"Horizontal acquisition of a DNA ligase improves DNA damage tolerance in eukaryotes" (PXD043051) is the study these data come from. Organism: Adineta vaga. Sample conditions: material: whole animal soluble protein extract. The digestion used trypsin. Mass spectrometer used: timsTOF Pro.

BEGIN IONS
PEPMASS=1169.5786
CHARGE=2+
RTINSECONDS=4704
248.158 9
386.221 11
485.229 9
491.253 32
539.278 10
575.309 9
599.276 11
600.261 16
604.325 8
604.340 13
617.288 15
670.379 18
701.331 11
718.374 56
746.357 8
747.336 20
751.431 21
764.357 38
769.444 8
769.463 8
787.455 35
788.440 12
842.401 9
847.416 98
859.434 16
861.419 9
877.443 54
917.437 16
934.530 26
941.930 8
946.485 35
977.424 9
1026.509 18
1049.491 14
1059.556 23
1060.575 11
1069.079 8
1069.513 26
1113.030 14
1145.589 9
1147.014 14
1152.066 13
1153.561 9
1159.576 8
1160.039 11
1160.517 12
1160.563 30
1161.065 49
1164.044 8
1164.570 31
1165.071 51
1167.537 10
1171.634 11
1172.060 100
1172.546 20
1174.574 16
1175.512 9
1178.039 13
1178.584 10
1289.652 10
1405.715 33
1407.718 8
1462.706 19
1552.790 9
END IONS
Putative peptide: LSSAGSNFLGDTELVENLENTK, 0.99
Calculated monoisotopic mass: 2337.1336 Da; Precursor error: +3.9 ppm; Matched intensity: 48%; Bond coverage: 13 of 21; Neutral mass: 2337.143 Da; Order not fixed by the main ion series: S3-N7, G10-D11, T12-E13, E19-N20, T21-K22
Peak labels:
ion	m/z
y2	248.158
b6-H2O	485.229
y4	491.253
b7-H2O	599.276
b7-NH3	600.261
y5	604.325
b7	617.288
y6	718.374
b8-H2O	746.357
b8-NH3	747.336
b8	764.357
y7	847.416
b9-H2O	859.434
y15^2+	861.419
b9	877.443
b10-NH3	917.437
y8	946.485
b11	1049.491
y9	1059.556
y20^2+	1069.513
y21^2+	1113.030
precursor-H2O^2+	1160.563
precursor-NH3^2+	1161.065
y11	1289.652